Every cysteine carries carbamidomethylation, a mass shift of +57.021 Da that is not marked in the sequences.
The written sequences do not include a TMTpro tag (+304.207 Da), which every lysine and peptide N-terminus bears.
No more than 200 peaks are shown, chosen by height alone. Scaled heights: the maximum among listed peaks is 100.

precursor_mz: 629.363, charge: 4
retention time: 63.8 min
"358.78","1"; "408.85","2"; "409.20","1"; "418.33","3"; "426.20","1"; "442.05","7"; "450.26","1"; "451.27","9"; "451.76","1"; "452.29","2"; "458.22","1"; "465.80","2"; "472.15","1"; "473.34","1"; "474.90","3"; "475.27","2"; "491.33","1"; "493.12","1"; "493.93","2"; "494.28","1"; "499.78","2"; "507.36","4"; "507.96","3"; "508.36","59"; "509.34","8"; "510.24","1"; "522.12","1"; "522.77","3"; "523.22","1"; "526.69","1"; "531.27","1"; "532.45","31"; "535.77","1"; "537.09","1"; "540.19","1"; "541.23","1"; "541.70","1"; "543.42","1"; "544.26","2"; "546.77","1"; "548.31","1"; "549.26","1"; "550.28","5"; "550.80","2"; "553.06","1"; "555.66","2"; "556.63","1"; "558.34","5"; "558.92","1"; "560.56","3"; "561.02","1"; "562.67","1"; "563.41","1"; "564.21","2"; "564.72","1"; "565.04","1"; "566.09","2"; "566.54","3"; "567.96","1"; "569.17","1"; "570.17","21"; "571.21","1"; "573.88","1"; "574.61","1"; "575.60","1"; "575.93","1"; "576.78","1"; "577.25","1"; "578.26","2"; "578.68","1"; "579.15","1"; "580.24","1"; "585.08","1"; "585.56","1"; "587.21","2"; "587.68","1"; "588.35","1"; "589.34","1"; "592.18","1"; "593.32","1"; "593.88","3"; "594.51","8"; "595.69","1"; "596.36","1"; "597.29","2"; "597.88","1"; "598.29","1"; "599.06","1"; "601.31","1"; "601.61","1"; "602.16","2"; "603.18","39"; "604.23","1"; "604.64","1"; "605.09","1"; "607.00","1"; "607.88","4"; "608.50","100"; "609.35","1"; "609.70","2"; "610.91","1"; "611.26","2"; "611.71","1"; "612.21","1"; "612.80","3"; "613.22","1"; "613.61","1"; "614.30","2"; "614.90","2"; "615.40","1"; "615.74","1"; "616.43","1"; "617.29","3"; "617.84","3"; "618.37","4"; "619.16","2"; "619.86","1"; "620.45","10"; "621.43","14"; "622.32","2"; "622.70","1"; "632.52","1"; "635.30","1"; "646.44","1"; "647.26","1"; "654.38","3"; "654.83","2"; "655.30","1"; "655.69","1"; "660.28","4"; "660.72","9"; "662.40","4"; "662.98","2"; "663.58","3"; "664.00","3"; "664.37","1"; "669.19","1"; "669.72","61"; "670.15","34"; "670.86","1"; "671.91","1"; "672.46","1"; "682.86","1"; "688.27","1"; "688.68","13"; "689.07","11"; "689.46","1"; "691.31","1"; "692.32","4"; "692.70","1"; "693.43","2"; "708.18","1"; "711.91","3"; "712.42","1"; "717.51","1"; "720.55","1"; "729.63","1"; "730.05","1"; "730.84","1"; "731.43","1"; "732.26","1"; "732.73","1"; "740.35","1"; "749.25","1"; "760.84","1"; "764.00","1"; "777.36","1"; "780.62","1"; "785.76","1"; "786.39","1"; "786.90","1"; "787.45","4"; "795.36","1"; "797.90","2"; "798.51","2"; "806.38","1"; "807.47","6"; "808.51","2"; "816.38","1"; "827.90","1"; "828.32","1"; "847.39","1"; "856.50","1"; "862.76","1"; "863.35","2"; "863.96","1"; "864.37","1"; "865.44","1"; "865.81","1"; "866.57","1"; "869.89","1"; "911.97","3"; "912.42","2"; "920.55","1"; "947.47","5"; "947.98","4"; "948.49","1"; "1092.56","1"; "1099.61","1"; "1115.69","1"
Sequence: RQQVVEAHAVGDLDALGK (99%)
Modifications: only the fixed ones; Chemical formula: C97[13C]14H186N28[15N]4O33; Calculated mass: 2513.4211 Da; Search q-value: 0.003; Protein: ATPase involved in DNA repair (KY5_1296, A0A291Q4B5); Residues: 78-95; Neutral mass: 2513.423 Da; Termini: one end was not made by the enzyme
Fragment matches: 451.27 = y1; 508.36 = y2; 509.34 = y2 M+1; 522.77 = b6²⁺; 532.45 = b12³⁺; 558.34 = b7²⁺; 570.17 = b13³⁺; 608.50 = b14³⁺; 621.43 = y3; 622.32 = y3 M+1; 662.40 = b9²⁺; 669.72 = b16³⁺; 688.68 = b17³⁺; 711.91 = b10²⁺; 807.47 = y5; 808.51 = y5 M+1; 911.97 = b14²⁺; 947.47 = b15²⁺

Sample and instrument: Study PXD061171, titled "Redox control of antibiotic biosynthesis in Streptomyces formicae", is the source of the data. The sample originates from Streptomyces formicae. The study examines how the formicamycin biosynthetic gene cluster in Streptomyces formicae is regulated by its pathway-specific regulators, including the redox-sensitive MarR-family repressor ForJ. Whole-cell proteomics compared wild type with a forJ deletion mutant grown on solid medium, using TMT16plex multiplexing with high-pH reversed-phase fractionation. The sample: material: whole-cell biomass; medium: SFM agar; time: 5 days growth. Protein digestion was performed with trypsin. For these measurements the instrument was Orbitrap Eclipse and fragmentation was done by CID. Fragments were measured at unit resolution, so match them within 0.5 m/z.